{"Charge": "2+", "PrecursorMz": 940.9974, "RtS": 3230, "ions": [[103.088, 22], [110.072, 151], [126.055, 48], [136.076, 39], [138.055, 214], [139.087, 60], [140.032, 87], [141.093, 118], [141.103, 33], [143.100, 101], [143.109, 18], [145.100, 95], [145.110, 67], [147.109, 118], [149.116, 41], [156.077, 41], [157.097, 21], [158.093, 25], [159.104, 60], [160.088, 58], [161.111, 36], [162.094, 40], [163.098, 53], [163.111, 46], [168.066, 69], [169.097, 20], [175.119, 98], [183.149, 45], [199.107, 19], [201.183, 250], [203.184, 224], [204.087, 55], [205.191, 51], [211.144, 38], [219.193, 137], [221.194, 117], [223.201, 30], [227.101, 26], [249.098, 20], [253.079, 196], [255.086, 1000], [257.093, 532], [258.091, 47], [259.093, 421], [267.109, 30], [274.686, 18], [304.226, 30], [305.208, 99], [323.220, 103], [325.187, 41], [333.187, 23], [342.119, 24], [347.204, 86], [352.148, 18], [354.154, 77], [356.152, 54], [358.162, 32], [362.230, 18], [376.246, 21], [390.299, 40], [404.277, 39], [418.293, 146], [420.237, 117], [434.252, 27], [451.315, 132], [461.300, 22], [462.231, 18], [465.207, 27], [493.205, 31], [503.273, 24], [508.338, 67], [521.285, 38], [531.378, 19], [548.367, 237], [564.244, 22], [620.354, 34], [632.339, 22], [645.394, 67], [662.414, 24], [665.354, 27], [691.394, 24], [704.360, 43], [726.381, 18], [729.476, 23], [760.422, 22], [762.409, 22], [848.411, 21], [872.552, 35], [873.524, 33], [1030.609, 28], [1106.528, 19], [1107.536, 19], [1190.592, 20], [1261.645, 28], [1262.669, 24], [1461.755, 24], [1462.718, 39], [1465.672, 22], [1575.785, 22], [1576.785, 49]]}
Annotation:
mz,ion
175.12,y1
347.20,y3
462.23,y4
632.34,y6
848.41,y8
1190.59,y11
1261.65,y12
1461.76,y14
420.24,b1
521.29,b2
620.35,b3
691.39,b4
158.09,y1-NH3
503.27,b2-H2O
Interpretation: [iTRAQ8plex]-DTVATQLSEAVDATR (confidence 90%)
Formula: C71[13C]7H133N22[15N]O30
Theoretical neutral mass: 1879.9794 Da
Error: +0.5 ppm
Share of listed intensity explained: 8%
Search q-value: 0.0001
Taxon: Homo sapiens
Observed mass: 1879.980 Da
Order not shown by the fragments: T5-L7, S8-E9, A10-V11, A13-T14

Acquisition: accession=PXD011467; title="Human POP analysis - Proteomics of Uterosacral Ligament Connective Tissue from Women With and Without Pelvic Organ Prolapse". Sample from Homo sapiens. Sample details: material: uterosacral ligament connective tissue. The digesting enzyme was trypsin. The spectra were recorded on Q Exactive.